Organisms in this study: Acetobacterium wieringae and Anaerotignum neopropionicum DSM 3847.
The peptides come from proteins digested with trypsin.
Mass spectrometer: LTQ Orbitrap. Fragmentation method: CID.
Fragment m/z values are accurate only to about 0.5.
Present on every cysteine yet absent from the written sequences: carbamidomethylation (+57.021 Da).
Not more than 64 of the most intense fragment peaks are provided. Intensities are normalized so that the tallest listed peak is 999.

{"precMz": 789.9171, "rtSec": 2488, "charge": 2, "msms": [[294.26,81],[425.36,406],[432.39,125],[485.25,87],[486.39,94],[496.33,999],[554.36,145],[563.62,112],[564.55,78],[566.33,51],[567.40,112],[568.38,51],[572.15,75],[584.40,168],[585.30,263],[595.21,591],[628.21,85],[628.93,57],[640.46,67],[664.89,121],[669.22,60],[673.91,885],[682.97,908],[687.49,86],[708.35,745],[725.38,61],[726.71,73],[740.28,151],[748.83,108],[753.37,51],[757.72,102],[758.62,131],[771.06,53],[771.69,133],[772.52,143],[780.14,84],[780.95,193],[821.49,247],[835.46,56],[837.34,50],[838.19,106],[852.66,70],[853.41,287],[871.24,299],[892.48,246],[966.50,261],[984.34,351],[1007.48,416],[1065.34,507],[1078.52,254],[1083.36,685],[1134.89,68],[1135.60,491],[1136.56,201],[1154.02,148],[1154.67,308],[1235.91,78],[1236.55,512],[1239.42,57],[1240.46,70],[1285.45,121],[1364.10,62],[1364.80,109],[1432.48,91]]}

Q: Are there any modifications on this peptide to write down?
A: Yes - oxidation on M14.

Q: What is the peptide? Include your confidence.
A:
#1 TIQTGADAIIVAMM(+15.99)K (good)
#2 TIQTGADAIIVAM(+15.99)MK (speculative)
The peaks do not settle the modification site.

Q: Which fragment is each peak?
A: {"y2": 294.26, "y3": 425.36, "y4": 496.33, "b6-H2O": 554.36, "b6": 572.15, "y5": 595.21, "b7-H2O": 669.22, "y13++": 682.97, "b7": 687.49, "y6": 708.35, "b8-H2O": 740.28, "p-H2O++": 780.95, "y7": 821.49, "b9-H2O": 853.41, "b9": 871.24, "y8": 892.48, "b10-H2O": 966.50, "b10": 984.34, "y9": 1007.48, "y10": 1078.52, "b11": 1083.36, "y11": 1135.60, "b12": 1154.67, "y12": 1236.55, "b13": 1285.45, "y13": 1364.80, "b14": 1432.48}

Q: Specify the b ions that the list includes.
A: b6, b7, b9, b10, b11, b12, b13 and b14.